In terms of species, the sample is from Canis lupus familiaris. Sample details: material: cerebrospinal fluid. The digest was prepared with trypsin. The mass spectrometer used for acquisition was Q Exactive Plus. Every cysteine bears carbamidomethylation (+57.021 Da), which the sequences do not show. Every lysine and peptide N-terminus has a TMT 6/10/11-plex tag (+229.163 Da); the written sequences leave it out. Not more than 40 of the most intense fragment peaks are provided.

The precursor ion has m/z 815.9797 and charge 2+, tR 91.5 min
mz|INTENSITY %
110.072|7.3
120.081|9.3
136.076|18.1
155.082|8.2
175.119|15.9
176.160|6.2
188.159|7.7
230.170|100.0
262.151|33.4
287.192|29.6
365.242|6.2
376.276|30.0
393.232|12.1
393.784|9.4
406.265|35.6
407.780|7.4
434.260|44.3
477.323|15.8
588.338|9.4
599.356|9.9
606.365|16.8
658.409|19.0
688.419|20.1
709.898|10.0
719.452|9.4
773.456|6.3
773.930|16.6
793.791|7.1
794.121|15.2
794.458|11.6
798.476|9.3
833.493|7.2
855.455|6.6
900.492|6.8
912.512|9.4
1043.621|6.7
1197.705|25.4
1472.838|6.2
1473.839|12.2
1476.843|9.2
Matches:
1) GFPGPLNIETK - firm
Modifications: only the fixed ones
Molecular formula: C70[13C]8H125N15[15N]2O20
Calculated monoisotopic mass: 1629.9496 Da
Bonds covered: 8 of 10
Observed mass: 1629.945 Da
Ions assigned: 376.28 [y1+], 477.32 [y2+], 606.37 [y3+], 719.45 [y4+], 833.49 [y5+], 1043.62 [y7+], 1197.71 [y9+], 599.36 [y9++], 287.19 [b1+], 434.26 [b2+], 588.34 [b4+], 798.48 [b6+], 912.51 [b7+], 406.27 [a2+], 155.08 [int PG], 120.08 [immonium F], 230.17 [cleaved tag]